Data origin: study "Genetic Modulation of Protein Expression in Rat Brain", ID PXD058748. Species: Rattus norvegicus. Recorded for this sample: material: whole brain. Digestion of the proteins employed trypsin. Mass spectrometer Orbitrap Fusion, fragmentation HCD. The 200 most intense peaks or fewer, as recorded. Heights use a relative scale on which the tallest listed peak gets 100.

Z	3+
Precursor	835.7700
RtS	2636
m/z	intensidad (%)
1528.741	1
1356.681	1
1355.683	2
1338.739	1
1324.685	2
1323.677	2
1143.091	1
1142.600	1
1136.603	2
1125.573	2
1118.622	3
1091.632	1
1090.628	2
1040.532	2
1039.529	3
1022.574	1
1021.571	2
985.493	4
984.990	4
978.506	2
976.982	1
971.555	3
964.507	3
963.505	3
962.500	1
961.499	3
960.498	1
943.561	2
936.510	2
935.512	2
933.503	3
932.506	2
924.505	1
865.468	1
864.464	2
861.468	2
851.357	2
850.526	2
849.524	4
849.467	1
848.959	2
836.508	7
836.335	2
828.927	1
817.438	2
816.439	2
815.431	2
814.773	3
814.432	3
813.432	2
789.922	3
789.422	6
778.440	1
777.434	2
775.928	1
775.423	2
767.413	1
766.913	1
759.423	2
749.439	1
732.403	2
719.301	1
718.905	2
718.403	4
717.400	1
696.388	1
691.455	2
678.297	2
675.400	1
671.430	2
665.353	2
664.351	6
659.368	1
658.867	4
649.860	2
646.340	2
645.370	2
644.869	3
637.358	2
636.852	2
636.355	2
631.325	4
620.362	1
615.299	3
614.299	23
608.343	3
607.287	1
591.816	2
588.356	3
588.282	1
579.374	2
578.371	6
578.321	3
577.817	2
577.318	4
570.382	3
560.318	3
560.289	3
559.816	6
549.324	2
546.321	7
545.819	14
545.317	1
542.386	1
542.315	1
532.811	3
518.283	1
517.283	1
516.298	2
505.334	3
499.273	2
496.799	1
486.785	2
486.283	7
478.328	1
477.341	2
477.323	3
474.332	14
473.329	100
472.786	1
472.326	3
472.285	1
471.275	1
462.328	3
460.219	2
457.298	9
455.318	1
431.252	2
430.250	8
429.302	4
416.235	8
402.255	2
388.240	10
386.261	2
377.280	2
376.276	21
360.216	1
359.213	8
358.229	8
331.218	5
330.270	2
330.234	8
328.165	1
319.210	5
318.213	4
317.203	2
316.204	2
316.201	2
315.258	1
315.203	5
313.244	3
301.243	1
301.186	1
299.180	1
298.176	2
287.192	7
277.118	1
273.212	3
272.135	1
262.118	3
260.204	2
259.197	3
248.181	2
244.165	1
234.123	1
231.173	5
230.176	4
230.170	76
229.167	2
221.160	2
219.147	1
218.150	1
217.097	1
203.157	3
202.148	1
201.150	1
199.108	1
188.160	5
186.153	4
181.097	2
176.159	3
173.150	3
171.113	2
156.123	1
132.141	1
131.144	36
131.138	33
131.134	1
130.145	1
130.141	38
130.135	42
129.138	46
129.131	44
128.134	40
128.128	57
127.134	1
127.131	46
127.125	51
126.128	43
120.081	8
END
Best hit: (+229.16)-GEM(+15.99)DK(+229.16)FPTFNFEDPK(+229.16), very high
Modified residues: a TMT 6/10/11-plex tag on the N-terminus, oxidation on M3, a TMT 6/10/11-plex tag on K5 and a TMT 6/10/11-plex tag on K15
Precursor mass error: +0.6 ppm
Matched intensity: 68%
Bond coverage: 11 of 14
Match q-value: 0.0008
Protein: ATP synthase peripheral stalk subunit F6, mitochondrial (Atp5pf, P21571)
Position in protein: 85-99
Taxon: Rattus norvegicus
Stretches of unproven order: M3-D4, K5-F6, P7-T8
Fragment ions: [(376.276, "y1"), (473.329, "y2"), (588.356, "y3"), (717.400, "y4"), (864.464, "y5"), (978.506, "y6"), (1125.573, "y7"), (1323.677, "y9"), (287.192, "b1"), (416.235, "b2"), (678.297, "b4"), (591.816, "b6^2"), (455.318, "y2-H2O"), (960.498, "y6-H2O"), (963.505, "y12-NH3^2"), (499.273, "b3-CH4SO"), (614.299, "b4-CH4SO"), (971.555, "b5-CH4SO"), (1118.622, "b6-CH4SO"), (259.197, "a1"), (388.240, "a2"), (814.432, "prec-CH4SO^3"), (460.219, "int(PTFN)"), (607.287, "int(PTFNF)"), (620.362, "int(DK(+229.16)F)"), (120.081, "F immonium"), (230.170, "whole tag"), (126.128, "reporter ion"), (127.125, "reporter ion"), (127.131, "reporter ion"), (127.134, "reporter ion"), (128.128, "reporter ion"), (128.134, "reporter ion"), (129.131, "reporter ion"), (129.138, "reporter ion"), (130.135, "reporter ion"), (130.141, "reporter ion"), (130.145, "reporter ion"), (131.134, "reporter ion"), (131.138, "reporter ion"), (131.144, "reporter ion"), (132.141, "reporter ion iso1"), (231.173, "whole tag iso1"), (377.280, "y1 iso1"), (474.332, "y2 iso1"), (615.299, "b4-CH4SO iso1"), (814.773, "prec-CH4SO^3 iso1"), (865.468, "y5 iso1"), (1324.685, "y9 iso1")]